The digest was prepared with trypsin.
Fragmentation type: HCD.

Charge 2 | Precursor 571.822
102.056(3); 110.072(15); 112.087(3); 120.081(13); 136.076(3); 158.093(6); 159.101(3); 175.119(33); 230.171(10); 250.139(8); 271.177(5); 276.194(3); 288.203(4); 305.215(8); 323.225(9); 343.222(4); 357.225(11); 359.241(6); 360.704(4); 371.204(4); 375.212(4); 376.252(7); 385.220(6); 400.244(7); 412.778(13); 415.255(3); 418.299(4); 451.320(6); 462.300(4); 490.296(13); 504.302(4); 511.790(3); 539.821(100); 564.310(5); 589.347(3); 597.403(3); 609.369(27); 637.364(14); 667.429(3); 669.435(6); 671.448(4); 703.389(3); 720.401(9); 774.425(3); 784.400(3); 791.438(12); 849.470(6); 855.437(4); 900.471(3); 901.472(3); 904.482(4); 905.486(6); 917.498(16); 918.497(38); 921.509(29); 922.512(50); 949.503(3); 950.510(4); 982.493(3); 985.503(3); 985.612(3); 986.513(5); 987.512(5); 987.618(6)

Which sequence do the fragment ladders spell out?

Since the precursor at m/z 571.822 has charge 2+, its neutral mass is 1141.629 Da.

Stepping through the y ions from the C-terminus, beginning from water plus a proton (19.018):
y1 175.119: +156.101 = R
y2 288.203: +113.084 = L/I
y3 359.241: +71.038 = A
MH+ minus the last y ion: 783.40 = unidentified residues

Beginning at a proton (1.007), read the b ions from the N-terminus:
b1 376.252: +375.245 = A with the terminal +304.21
b2 490.296: +114.044 = N
b3 637.364: +147.068 = F
b4 784.400: +147.036 = M(+15.99)
b5 855.437: +71.037 = A
Interval from the last b ion to the full peptide (MH+ less H2O): 269.19 = a mass that would fit L/I + R

The peptide comes out as (+304.21)-ANFM(+15.99)AIR, calculated mass 1141.624 Da. These steps cannot tell L from I.

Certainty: 99%
Peak identities: y1 175.119; y2 288.203; y3 359.241; b1 376.252; b2 490.296; b3 637.364; b4 784.400; b5 855.437; y1-NH3 158.093; y2-NH3 271.177; y5-CH4SO 589.347; y6-CH4SO 703.389; b4-CH4SO 720.401; b5-CH4SO 791.438; b6-H2O 950.510; a2 462.300; a3 609.369; p-CH4SO²⁺ 539.821; immonium R-NH3 112.087; immonium F 120.081; whole tag 305.215